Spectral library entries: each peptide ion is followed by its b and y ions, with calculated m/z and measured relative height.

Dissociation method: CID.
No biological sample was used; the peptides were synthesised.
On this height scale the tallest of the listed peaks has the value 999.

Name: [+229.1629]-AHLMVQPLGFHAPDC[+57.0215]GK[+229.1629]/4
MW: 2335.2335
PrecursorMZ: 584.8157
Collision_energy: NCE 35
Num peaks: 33
276.179 79 b3^2
376.276 79 y1
391.233 315 b5^2
433.297 53 y2
438.266 158 b2
455.263 657 b6^2
487.606 26 b11^3
503.789 39 b7^2
511.285 66 b12^3
543.636 13 b13^3
551.350 145 b3
552.291 105 y13^3
560.331 79 b8^2
593.328 53 y3
595.971 26 y14^3
609.300 145 y9^2
633.665 13 y15^3
635.322 39 b15^3
654.329 26 b16^3
665.842 92 y10^2
679.352 39 y16^3
682.391 171 b4
708.355 26 y4
714.369 999 y11^2
730.905 66 b11^2
766.424 79 b12^2
778.398 92 y12^2
781.459 118 b5
805.408 79 y5
827.932 118 y13^2
876.445 13 y6
909.518 79 b6
1013.504 13 y7

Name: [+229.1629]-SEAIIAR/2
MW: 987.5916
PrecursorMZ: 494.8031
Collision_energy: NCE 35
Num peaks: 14
175.119 434 y1
246.156 40 y2
272.184 121 y5^2
317.202 71 b1
336.706 10 y6^2
359.240 61 y3
446.245 333 b2
472.324 222 y4
517.282 303 b3
543.361 394 y5
630.366 999 b4
672.404 161 y6
743.450 747 b5
814.487 696 b6

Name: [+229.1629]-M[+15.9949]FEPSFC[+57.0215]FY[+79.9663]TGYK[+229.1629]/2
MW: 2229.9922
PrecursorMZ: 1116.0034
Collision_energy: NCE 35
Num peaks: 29
376.276 280 y1
377.206 80 b1
524.274 50 b2
539.339 40 y2
544.257 20 y6^2
596.361 100 y3
653.317 519 b3
697.408 100 y4
741.322 10 y9^2
750.369 20 b4
789.849 40 y10^2
837.401 70 b5
854.370 20 y11^2
927.904 50 y12^2
940.438 100 y5
984.470 170 b6
1087.506 270 y6
1144.500 30 b7
1247.537 110 y7
1291.569 60 b8
1394.605 100 y8
1481.637 140 y9
1534.599 40 b9
1578.690 999 y10
1635.646 20 b10
1692.668 30 b11
1707.733 30 y11
1854.801 90 y12
1855.731 160 b12

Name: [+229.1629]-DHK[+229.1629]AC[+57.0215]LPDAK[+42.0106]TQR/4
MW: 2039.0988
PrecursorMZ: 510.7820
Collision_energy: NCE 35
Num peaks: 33
241.632 10 b2^2
280.509 20 b3^3
287.669 20 y4^2
303.178 20 y2
304.189 90 b4^3
323.188 40 y5^2
345.197 10 b1
357.532 380 b5^3
395.227 699 b6^3
404.225 160 y3
420.261 180 b3^2
427.578 40 b7^3
429.227 819 y7^2
455.779 60 b4^2
465.920 240 b8^3
482.256 10 b2
485.769 50 y8^2
489.599 180 b9^3
535.794 280 b5^2
546.301 120 b10^3
565.785 10 y9^2
574.331 120 y4
579.983 10 b11^3
592.337 999 b6^2
622.670 30 b12^3
645.368 90 y5
698.376 100 b8^2
733.895 70 b9^2
760.395 70 y6
818.948 10 b10^2
839.514 70 b3
857.448 320 y7
970.532 10 y8

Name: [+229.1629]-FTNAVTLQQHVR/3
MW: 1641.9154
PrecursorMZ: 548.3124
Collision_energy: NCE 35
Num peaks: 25
175.119 85 y1
274.187 149 y2
334.185 42 y5^2
377.239 42 b1
390.727 191 y6^2
411.246 319 y3
441.251 468 y7^2
478.286 21 b2
490.785 128 y8^2
526.304 128 y9^2
539.305 553 y4
583.325 64 y10^2
592.329 255 b3
633.849 21 y11^2
663.366 999 b4
667.363 680 y5
685.375 361 b10^2
734.909 383 b11^2
762.435 468 b5
780.448 276 y6
863.482 234 b6
881.495 638 y7
976.567 64 b7
1104.625 21 b8
1232.684 21 b9

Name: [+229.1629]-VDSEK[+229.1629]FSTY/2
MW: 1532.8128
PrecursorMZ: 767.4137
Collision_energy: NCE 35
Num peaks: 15
329.239 200 b1
444.266 999 b2
509.303 470 b5^2
531.298 80 b3
582.837 320 b6^2
603.298 10 y8^2
626.353 759 b7^2
660.340 300 b4
676.877 729 b8^2
874.487 330 y5
1003.530 80 y6
1017.598 50 b5
1090.562 799 y7
1164.667 20 b6
1205.589 320 y8

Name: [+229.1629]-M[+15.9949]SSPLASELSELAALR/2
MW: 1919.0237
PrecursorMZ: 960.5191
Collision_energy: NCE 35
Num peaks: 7
543.361 250 y5
872.520 500 y8
919.476 500 b7
1088.595 250 y10
1159.632 250 y11
1369.769 999 y13
1543.833 500 y15

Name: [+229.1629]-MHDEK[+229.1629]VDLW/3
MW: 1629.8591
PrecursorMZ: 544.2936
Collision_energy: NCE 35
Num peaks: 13
205.097 182 y1
249.638 30 b2^2
307.152 91 b3^2
318.181 151 y2
371.673 91 b4^2
433.208 121 y3
498.270 91 b2
532.277 61 y4
550.302 91 b5^2
599.836 303 b6^2
613.297 61 b3
657.350 817 b7^2
713.892 999 b8^2

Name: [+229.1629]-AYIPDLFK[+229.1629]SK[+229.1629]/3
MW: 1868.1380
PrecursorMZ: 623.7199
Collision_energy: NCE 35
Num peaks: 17
301.207 50 b1
376.276 30 y1
410.786 40 y3^2
463.308 60 y2
464.271 140 b2
484.321 50 y4^2
540.863 999 y5^2
577.355 180 b3
598.376 10 y6^2
646.903 300 y7^2
703.926 120 b8^2
747.442 20 b9^2
784.976 110 y9^2
789.434 340 b5
820.566 140 y3
902.518 10 b6
1292.798 30 y7

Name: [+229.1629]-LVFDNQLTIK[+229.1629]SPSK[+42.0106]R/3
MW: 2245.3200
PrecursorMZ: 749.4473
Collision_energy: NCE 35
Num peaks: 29
343.254 170 b1
345.224 20 y2
442.323 210 b2
487.303 60 y6^2
529.309 140 y4
543.845 80 y7^2
589.391 100 b3
594.369 110 y8^2
616.341 210 y5
650.911 90 y9^2
704.418 649 b4
714.940 50 y10^2
771.962 999 y11^2
816.000 370 b10^2
818.461 60 b5
829.475 100 y12^2
859.516 200 b11^2
903.010 320 y13^2
946.520 130 b6
951.559 50 b13^2
952.544 420 y14^2
973.599 130 y6
1036.611 290 b14^2
1059.604 50 b7
1086.683 80 y7
1160.651 30 b8
1187.731 90 y8
1273.735 20 b9
1300.815 20 y9

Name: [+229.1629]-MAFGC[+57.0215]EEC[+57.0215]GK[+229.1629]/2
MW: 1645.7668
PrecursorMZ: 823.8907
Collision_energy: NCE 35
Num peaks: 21
361.211 430 b1
376.276 130 y1
432.248 619 b2
433.297 280 y2
534.736 20 y7^2
579.316 440 b3
593.328 549 y3
608.270 20 y8^2
636.338 230 b4
643.789 10 y9^2
722.370 500 y4
796.368 160 b5
851.413 250 y5
925.411 410 b6
1011.444 230 y6
1054.453 400 b7
1068.465 999 y7
1214.484 150 b8
1215.534 789 y8
1271.506 100 b9
1286.571 759 y9

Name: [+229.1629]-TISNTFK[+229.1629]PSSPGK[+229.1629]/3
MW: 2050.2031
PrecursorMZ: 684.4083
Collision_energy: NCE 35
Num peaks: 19
331.218 50 b1
376.276 50 y1
444.302 50 b2
530.350 200 y3
531.334 75 b3
579.866 100 y7^2
617.382 100 y4
625.879 999 b7^2
645.377 50 b4
653.400 125 y8^2
704.414 100 y5
717.922 100 b9^2
746.425 50 b5
760.945 25 y10^2
761.438 175 b10^2
801.467 500 y6
804.461 150 y11^2
861.004 150 y12^2
893.493 50 b6

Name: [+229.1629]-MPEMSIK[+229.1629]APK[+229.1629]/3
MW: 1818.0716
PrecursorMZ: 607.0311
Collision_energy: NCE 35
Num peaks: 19
188.642 10 y1^2
361.211 170 b1
376.276 60 y1
451.315 70 y4^2
473.328 180 y2
507.857 50 y5^2
544.366 80 y3
551.373 50 y6^2
587.306 100 b3
616.894 90 y7^2
638.364 180 b7^2
673.882 170 b8^2
681.415 20 y8^2
718.347 20 b4
722.409 20 b9^2
729.941 999 y9^2
805.379 30 b5
901.624 30 y4
918.463 20 b6

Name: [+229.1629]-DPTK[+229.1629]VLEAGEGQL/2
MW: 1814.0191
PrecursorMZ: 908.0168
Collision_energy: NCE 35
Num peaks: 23
345.197 240 b1
503.246 10 y5
543.298 30 b3
556.858 110 b6^2
574.283 30 y6
621.379 360 b7^2
656.897 260 b8^2
685.408 110 b9^2
703.326 20 y7
735.922 110 y12^2
749.930 649 b10^2
778.440 230 b11^2
816.410 20 y8
842.470 999 b12^2
999.624 90 b5
1112.708 110 b6
1241.751 140 b7
1272.736 20 y10
1312.788 80 b8
1369.809 20 b9
1470.837 300 y12
1498.852 20 b10
1555.873 20 b11